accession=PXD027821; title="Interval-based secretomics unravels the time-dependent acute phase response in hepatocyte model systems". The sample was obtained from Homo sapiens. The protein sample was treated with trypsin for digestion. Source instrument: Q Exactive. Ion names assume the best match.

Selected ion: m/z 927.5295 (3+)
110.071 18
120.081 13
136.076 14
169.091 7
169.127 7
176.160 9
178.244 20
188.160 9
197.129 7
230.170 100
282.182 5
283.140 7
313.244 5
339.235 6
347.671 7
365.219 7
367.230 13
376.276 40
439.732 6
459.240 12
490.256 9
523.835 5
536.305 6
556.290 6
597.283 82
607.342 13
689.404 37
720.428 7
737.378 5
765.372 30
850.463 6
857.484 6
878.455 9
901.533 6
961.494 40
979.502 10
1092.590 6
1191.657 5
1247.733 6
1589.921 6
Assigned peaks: 376.276 [y1 +K(tmt)]; 689.404 [y4 +PTD]; 523.835 [y5 2+ +K(tmt)]; 1247.733 [y7 +SN]; 1589.921 [y11]; 367.230 [b1 +(tmt)-H]; 597.283 [b3 +DD]; 347.671 [b4 2+ +P]; 765.372 [b5 +A]; 878.455 [b6 +L]; 439.732 [b6 2+]; 979.502 [b7 +T]; 490.256 [b7 2+]; 1092.590 [b8 +L]; 1191.657 [b9 +V]; 961.494 [b7-H2O]; 339.235 [a1]; 737.378 [a5]; 850.463 [a6]; 282.182 [internal-PAL]; 110.071 [immonium H]; 230.170 [tag ion]
Leading candidate: (tmt)-HDDPALTLVAGLTSNK(tmt)PTDK(tmt) - 0.99
PTMs: a TMT 6/10/11-plex tag on the N-terminus, a TMT 6/10/11-plex tag on K16 and a TMT 6/10/11-plex tag on K20; Formula: C114[13C]12H209N28[15N]3O38; Calculated monoisotopic mass: 2779.5688 Da; Precursor error: -0.8 ppm; Matched intensity: 74%; Bonds covered: 12 of 19; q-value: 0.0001; From protein: Pyridoxal-dependent decarboxylase domain-containing protein 1 (PDXDC1, Q6P996); Residues: 316-335; Protein's organism: Homo sapiens; Neutral mass: 2779.567 Da; Stretches of unproven order: A10-T13, S14-N15, P17-D19